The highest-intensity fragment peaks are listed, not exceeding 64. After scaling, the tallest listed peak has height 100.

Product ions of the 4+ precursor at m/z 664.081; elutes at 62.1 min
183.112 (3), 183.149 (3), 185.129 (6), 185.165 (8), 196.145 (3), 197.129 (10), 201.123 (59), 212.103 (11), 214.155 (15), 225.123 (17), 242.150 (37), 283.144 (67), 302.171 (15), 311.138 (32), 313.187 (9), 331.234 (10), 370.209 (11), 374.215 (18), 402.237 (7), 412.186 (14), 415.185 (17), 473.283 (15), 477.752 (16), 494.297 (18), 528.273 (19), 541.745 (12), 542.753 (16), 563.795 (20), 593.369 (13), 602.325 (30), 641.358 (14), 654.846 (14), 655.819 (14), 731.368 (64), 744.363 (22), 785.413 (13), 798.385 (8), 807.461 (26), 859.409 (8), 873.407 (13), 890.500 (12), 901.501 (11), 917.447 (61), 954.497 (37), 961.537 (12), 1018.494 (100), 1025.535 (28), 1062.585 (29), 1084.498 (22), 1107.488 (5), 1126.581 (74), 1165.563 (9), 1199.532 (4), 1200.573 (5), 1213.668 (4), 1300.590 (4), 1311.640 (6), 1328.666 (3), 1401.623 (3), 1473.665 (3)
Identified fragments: a2 = 214.155, b2-NH3 = 225.123, b2 = 242.150, b3 = 370.209, y3 = 415.185, y4 = 528.273, y9++ = 542.753, y5 = 641.358, y6 = 744.363, b14++ = 785.413, y7 = 873.407, y9 = 1084.498, y10 = 1199.532, y11 = 1300.590, y12 = 1401.623
Candidate peptides:
1. LQQLVENIDKATTDPNECLICHR, 99%
Molecular formula: C111H185N33O38S2
Share of listed intensity explained: 20%
Cleavages seen: 11 of 22
Measured neutral mass: 2652.295 Da
Residues whose order the peaks leave open: L1-Q2, L4-A11, P15-N16, C21-R23
Probably mixed in: TVTAM(ox)DVVYALK [z=2] - b2 = 201.123, b3 = 302.171, y3 = 331.234, y4 = 494.297, y5 = 593.369, y7 = 807.461, y8 = 954.497, y9 = 1025.535, y10 = 1126.581

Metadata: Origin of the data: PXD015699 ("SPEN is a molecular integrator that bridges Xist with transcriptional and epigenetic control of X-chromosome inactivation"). Organism(s): Mus musculus. Conditions of this sample: material: nuclear extract; extract: GFP-trap immunoprecipitate. Proteins were digested with trypsin. Fragmentation was carried out by HCD, with Q Exactive HF-X as the instrument.